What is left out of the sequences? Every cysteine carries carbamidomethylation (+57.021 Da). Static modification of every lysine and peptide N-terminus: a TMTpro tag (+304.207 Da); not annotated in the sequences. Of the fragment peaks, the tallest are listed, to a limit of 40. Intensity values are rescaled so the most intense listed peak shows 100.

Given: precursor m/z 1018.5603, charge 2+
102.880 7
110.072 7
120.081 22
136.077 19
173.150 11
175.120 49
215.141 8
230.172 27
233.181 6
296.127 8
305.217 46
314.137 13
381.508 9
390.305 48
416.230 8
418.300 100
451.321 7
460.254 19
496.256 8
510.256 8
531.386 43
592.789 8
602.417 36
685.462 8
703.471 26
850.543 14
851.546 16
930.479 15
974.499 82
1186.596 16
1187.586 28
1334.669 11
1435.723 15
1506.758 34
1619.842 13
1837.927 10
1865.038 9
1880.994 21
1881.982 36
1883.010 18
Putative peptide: LIATFPDTLTYSAYR (high, 99%)
Molecular formula: C89[13C]7H147N19[15N]2O27
Mass error: +5.4 ppm
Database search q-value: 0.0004
Measured neutral mass: 2035.106 Da
Stretches of unproven order: P6-D7, T8-Y11, S12-Y14
Explained peaks: imm. F 120.081, imm. Y 136.077, y1 175.120, internal TL 215.141, internal PDT-H2O 296.127, whole tag 305.217, internal PDT 314.137, a1 390.305, b1 418.300, y4 496.256, b2 531.386, b3 602.417, b4-H2O 685.462, b4 703.471, b5 850.543, y8 974.499

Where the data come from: The sample was sourced from Mus musculus. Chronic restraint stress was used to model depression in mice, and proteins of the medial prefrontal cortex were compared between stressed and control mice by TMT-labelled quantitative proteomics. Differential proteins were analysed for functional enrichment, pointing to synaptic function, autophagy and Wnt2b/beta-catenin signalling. Experimental condition: material: medial prefrontal cortex. Peptides were generated by digestion with trypsin. Analysis was carried out on Orbitrap Fusion Lumos.